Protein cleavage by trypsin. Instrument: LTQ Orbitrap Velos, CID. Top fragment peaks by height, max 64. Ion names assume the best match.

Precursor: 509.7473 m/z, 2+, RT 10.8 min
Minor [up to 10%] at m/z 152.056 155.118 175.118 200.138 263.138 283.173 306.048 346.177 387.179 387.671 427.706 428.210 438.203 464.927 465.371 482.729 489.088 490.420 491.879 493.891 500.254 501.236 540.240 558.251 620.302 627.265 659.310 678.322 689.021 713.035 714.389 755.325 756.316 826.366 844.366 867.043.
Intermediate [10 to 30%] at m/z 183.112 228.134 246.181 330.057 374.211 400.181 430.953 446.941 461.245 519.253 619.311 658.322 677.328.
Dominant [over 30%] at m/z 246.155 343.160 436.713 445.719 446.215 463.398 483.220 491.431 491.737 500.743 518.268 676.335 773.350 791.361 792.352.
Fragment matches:
445.719 y9^2
483.220 b6-H2O
518.268 y5
791.361 y8
436.713 y9-H2O^2
343.160 b4
500.743 prec-H2O^2
676.335 y7
773.350 b9
246.155 y2
228.134 b3
461.245 y4
619.311 y6
400.181 b5
658.322 y7-H2O
374.211 y3
175.118 y1
387.179 y8-H2O^2
558.251 b7
659.310 y7-NH3
755.325 b9-H2O
387.671 y8-NH3^2
540.240 b7-H2O
627.265 b8-H2O
756.316 b9-NH3
826.366 b10-H2O
200.138 a3
500.254 y5-H2O
Suggested sequence: GAVDGTGSQAR 0.99
Formula: C39H67N15O17
Error: -3.8 ppm
Explained intensity: 52%
Backbone bonds with an ion: 9 of 10
Observed mass: 1017.480 Da